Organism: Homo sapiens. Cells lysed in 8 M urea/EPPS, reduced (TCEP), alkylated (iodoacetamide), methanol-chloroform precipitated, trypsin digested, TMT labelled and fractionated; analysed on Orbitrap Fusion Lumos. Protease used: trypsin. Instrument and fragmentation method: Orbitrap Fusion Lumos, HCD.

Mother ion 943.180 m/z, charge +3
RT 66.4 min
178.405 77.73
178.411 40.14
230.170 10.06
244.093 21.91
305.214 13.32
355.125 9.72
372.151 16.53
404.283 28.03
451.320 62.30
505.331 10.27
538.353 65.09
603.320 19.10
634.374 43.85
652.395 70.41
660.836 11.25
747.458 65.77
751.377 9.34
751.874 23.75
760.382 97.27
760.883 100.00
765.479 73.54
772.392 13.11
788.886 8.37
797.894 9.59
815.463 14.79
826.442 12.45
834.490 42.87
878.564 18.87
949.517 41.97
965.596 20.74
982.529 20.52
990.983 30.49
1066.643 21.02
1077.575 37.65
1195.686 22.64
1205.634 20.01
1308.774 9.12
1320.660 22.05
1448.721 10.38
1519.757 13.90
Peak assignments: y1 = 451.32; y2 = 538.35; y3 = 652.40; y4 = 765.48; y5 = 878.56; y6 = 965.60; y7 = 1066.64; y8 = 1195.69; y9 = 1308.77; b1 = 404.28; b2 = 505.33; b3 = 634.37; b4 = 747.46; b5 = 834.49; b6 = 949.52; b7 = 1077.58; b8 = 1205.63; b9 = 1320.66; b10 = 1448.72; b11 = 1519.76; DQ internal = 244.09; DQQ internal = 372.15; cleaved tag = 305.21
Likeliest peptide: [TMTpro]-VTELSDQQDQAIETSILNSK[TMTpro] (confidence 0.99)
Modified residues: a TMTpro tag on the N-terminus and a TMTpro tag on K20; Elemental formula: C108[13C]14H205N27[15N]4O44; Matched intensity: 60%; Protein: Angiogenic factor with G patch and FHA domains 1 (AGGF1, Q8N302); Residues: 121-140; Taxon: Homo sapiens; Precursor neutral mass: 2826.518 Da; Order not shown by the fragments: none